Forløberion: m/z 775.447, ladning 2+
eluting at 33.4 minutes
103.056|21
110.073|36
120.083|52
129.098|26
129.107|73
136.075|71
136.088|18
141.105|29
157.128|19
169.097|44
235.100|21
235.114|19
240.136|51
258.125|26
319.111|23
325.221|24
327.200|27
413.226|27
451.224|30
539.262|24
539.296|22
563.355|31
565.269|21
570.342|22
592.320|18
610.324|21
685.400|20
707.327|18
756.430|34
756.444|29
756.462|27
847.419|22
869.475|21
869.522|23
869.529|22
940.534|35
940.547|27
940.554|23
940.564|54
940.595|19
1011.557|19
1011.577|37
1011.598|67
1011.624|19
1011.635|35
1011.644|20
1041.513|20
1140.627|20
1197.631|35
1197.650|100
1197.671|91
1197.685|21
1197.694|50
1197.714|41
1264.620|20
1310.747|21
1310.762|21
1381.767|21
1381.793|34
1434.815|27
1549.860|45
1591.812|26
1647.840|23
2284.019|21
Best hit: APALGEAALAALARGTP - very high
Calculated mass: 1548.8624 Da | Explained intensity: 32% | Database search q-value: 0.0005 | Taxon: Homo sapiens | Measured neutral mass: 1548.879 Da | Residues the ladder does not order: A1-P2, A11-T16
Assigned peaks:
103.056|21 "unassigned"
110.073|36 "unassigned"
120.083|52 "unassigned"
129.098|26 "unassigned"
129.107|73 "unassigned"
136.075|71 "unassigned"
136.088|18 "unassigned"
141.105|29 "a2"
157.128|19 "unassigned"
169.097|44 "b2"
235.100|21 "unassigned"
235.114|19 "unassigned"
240.136|51 "b3"
258.125|26 "unassigned"
319.111|23 "unassigned"
325.221|24 "unassigned"
327.200|27 "int(AALA)"
413.226|27 "y4-NH3"
451.224|30 "unassigned"
539.262|24 "unassigned"
539.296|22 "b6"
563.355|31 "unassigned"
565.269|21 "unassigned"
570.342|22 "unassigned"
592.320|18 "b7-H2O"
610.324|21 "b7"
685.400|20 "y7"
707.327|18 "unassigned"
756.430|34 "y8"
756.444|29 "unassigned"
756.462|27 "unassigned"
847.419|22 "unassigned"
869.475|21 "unassigned"
869.522|23 "y9"
869.529|22 "unassigned"
940.534|35 "unassigned"
940.547|27 "unassigned"
940.554|23 "y10"
940.564|54 "unassigned"
940.595|19 "unassigned"
1011.557|19 "unassigned"
1011.577|37 "unassigned"
1011.598|67 "y11"
1011.624|19 "unassigned"
1011.635|35 "unassigned"
1011.644|20 "unassigned"
1041.513|20 "unassigned"
1140.627|20 "y12"
1197.631|35 "unassigned"
1197.650|100 "y13"
1197.671|91 "unassigned"
1197.685|21 "unassigned"
1197.694|50 "unassigned"
1197.714|41 "unassigned"
1264.620|20 "unassigned"
1310.747|21 "y14"
1310.762|21 "unassigned"
1381.767|21 "y15"
1381.793|34 "unassigned"
1434.815|27 "b16"
1549.860|45 "p"
1591.812|26 "unassigned"
1647.840|23 "unassigned"
2284.019|21 "unassigned"

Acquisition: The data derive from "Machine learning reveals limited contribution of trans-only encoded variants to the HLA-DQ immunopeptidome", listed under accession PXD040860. Organism: Homo sapiens. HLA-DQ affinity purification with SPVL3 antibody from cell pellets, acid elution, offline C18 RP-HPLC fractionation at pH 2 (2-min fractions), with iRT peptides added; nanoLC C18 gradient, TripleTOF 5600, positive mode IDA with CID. Recorded for this sample: run type: fraction series; strain: IHW09090; material: HLA-homozygous B lymphoblastoid cells; medium: RPMI with 15% fetal bovine serum and sodium pyruvate; extract: HLA-DQ-bound peptides (SPVL3 antibody affinity eluate); fraction: RP-HPLC fraction 25. Measurement was carried out with no protease digestion. Measured on TripleTOF 5600.